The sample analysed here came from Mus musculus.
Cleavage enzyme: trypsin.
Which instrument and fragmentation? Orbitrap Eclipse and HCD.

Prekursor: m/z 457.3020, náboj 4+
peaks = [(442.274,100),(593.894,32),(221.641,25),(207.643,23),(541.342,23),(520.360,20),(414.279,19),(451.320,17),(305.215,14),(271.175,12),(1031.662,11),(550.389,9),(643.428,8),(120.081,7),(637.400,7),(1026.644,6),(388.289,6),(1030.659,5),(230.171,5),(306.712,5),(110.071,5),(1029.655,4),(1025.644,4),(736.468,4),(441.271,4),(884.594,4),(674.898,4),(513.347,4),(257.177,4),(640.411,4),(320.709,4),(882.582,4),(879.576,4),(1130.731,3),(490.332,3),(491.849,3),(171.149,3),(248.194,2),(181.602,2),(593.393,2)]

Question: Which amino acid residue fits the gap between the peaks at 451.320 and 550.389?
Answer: The spacing comes out at 99.069. That corresponds to valine (V), residue mass 99.068.

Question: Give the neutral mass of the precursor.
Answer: Using (m/z − 1.00728) × 4, the mass is 1825.179 Da.

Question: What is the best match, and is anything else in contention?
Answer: (tmtpro)-HVVFGK(tmtpro)VK(tmtpro)
Confidence: confident

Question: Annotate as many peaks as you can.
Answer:
m/z 451.320: y1
m/z 550.389: y2
m/z 491.849: y3++
m/z 520.360: y4++
m/z 593.894: y5++
m/z 643.428: y6++
m/z 442.274: b1
m/z 221.641: b1++
m/z 541.342: b2
m/z 271.175: b2++
m/z 640.411: b3
m/z 320.709: b3++
m/z 414.279: a1
m/z 513.347: a2
m/z 490.332: int GK(tmtpro)
m/z 637.400: int FGK(tmtpro)
m/z 736.468: int VFGK(tmtpro)
m/z 110.071: imm(H)
m/z 120.081: imm(F)
m/z 305.215: tag ion